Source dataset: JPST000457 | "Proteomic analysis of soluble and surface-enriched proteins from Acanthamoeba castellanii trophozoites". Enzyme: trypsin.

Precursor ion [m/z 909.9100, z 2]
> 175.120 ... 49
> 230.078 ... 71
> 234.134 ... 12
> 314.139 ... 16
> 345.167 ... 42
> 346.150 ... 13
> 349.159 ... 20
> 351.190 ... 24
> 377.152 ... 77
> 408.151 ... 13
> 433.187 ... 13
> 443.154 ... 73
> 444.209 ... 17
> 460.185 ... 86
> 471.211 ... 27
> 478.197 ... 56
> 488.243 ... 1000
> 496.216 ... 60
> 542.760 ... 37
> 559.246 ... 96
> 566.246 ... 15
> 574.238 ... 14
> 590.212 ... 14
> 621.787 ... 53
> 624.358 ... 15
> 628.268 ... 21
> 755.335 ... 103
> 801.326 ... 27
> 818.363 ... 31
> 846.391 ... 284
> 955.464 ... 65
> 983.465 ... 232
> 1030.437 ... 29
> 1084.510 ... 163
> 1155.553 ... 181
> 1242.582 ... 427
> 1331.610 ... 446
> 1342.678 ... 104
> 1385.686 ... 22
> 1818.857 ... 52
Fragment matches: 175.12 y(1) | 230.08 b(2) | 314.14 internal PSE | 349.16 a(3) | 377.15 b(3) | 460.19 b(4)-H2O | 471.21 y(4)-NH3 | 478.20 b(4) | 488.24 y(4) | 542.76 y(10)++ | 559.25 b(11)++ | 621.79 y(12)++ | 818.36 b(8)-H2O | 846.39 y(8) | 955.46 b(9)-H2O | 983.47 y(9) | 1030.44 b(10) | 1084.51 y(10) | 1155.55 y(11) | 1242.58 y(12) | 1331.61 b(13) | 1818.86 prec
Proposed peptide: DNFTVSATHGSVDPSER (confident)
PTMs: none | Molecular formula: C75H115N23O30 | Precursor mass error: -6.9 ppm | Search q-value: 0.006